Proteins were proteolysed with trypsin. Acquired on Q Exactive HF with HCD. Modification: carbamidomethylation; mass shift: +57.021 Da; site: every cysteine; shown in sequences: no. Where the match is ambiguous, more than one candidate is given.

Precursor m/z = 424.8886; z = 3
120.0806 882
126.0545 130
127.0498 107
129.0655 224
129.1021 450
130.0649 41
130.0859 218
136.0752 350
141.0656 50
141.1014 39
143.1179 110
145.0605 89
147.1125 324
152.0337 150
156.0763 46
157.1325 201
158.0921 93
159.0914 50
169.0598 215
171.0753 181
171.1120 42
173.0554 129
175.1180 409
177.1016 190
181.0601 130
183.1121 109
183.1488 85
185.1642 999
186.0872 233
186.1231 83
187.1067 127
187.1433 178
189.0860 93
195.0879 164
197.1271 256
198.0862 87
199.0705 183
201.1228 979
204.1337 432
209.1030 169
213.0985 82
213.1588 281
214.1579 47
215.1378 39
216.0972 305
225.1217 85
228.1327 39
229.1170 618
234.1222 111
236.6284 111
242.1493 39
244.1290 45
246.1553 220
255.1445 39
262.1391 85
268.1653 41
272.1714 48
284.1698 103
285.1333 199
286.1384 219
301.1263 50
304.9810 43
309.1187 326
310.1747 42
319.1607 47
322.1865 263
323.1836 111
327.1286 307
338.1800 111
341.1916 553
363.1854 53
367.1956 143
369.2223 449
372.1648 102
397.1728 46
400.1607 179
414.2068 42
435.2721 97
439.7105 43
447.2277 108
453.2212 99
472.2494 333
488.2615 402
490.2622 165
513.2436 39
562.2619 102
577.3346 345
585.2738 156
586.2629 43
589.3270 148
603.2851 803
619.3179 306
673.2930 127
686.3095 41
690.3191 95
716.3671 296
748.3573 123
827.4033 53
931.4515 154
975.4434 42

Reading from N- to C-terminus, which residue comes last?
K, that is, lysine.

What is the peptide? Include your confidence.
IVESQIN[Deamidated]FHGK 99%

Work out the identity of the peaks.
185.1642 a2
120.0806 imm F
603.2851 y5
341.1916 y3
129.1021 y1-H2O
204.1337 y2
488.2615 y4
147.1125 y1
716.3671 y6
213.1588 b2
130.0859 y1-NH3
400.1607 N[Deamidated]FH internal
931.4515 y8
187.1067 y2-NH3
323.1836 y3-H2O
186.1231 y2-H2O
827.4033 y7-NH3
586.2629 y5-NH3
414.2068 y7-NH3^2
513.2436 IN[Deamidated]FH internal

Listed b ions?
b2.